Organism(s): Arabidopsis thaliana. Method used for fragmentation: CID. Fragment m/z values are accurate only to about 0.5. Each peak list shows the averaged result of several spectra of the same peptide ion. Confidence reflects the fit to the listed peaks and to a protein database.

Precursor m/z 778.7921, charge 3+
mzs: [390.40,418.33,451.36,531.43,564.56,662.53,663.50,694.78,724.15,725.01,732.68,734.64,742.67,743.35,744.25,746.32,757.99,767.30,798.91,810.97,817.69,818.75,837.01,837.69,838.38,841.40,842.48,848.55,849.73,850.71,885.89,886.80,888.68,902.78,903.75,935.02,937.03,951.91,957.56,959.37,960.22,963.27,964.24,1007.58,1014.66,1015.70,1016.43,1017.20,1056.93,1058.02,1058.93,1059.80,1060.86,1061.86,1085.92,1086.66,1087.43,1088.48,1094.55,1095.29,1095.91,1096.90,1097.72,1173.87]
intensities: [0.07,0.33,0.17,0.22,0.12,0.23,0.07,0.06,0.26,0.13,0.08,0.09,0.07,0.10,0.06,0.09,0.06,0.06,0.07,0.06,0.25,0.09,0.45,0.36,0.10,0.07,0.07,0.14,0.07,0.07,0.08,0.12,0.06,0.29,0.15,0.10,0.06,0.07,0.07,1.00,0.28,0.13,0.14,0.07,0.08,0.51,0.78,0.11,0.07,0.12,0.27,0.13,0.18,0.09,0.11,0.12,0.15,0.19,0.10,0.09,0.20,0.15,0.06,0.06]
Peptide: (+304.21)-ILMPESWIGWPLRK(+304.21) 0.98
Modifications: an iTRAQ 8-plex tag on the N-terminus and an iTRAQ 8-plex tag on K14
Elemental formula: C97[13C]14H176N26[15N]2O24S
Theoretical neutral mass: 2333.3543 Da
Matched intensity: 38%
Bonds covered: 8 of 13
From protein: NAD(P)H-quinone oxidoreductase subunit J, chloroplastic (ndhJ, P56754)
Residues: 131-144
Order taken from the database: P4-E5, S6-W7, G9-W10, P11-R13
Matched peaks: a1 (390.40), b1 (418.33), y1 (451.36), b2 (531.43), b3 (662.53), b3 M+1 (663.50), y9 2+ (724.15), y4 (817.69), y4 M+1 (818.75), y11 2+ (837.01), b5 (888.68), y12 2+ (902.78), b6-H2O (957.56), y13 2+ (959.37), y6 (1060.86), y6 M+1 (1061.86), y7 (1173.87)